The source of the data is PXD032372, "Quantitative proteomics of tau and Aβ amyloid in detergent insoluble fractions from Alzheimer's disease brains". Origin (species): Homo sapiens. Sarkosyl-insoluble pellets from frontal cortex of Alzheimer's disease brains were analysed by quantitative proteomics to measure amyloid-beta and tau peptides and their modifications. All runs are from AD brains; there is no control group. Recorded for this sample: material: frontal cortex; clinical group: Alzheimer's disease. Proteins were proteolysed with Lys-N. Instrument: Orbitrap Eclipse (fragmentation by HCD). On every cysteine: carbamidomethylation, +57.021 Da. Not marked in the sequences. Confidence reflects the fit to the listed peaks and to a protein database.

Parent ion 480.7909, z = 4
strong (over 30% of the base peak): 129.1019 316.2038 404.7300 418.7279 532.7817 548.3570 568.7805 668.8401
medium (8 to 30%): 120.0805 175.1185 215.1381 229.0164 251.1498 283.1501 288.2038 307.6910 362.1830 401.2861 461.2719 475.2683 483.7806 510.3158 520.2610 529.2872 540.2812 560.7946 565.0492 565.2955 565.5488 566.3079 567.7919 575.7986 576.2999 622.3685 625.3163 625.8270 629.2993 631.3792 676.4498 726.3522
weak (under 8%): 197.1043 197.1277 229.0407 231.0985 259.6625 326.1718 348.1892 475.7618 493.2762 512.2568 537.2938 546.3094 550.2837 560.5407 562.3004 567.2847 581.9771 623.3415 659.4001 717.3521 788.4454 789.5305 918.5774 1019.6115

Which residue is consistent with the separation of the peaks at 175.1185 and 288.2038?
gap=113.0853; residue=leucine or isoleucine (L/I); residue mass=113.0841

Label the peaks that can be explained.
y1 +R (175.12), y2 +L (288.20), y3 +I (401.29), y4 +F (548.36), y5 +K (676.45), y6 +L (789.53), y7 +E (918.58), y8 +T (1019.61), y8++ (510.32), y10++ +EL (631.38), b4 (546.31), b5 +L (659.40), b6 +E (788.45), b9++ +LTE (566.31), y10-H2O++ (622.37), b4-NH3 (529.29), b8-NH3++ (493.28), imm F (120.08)

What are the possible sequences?
- KRNFLELTELKFILR [99%]

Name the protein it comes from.
V-type proton ATPase 116 kDa subunit a 1 (ATP6V0A1, Q93050), residues 119 to 133.

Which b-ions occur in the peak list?
b4, b5, b6 and b9.

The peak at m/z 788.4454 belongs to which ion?
For m/z 788.4454, the assignment is b6: the first 6 residues (KRNFLE), charge 1+.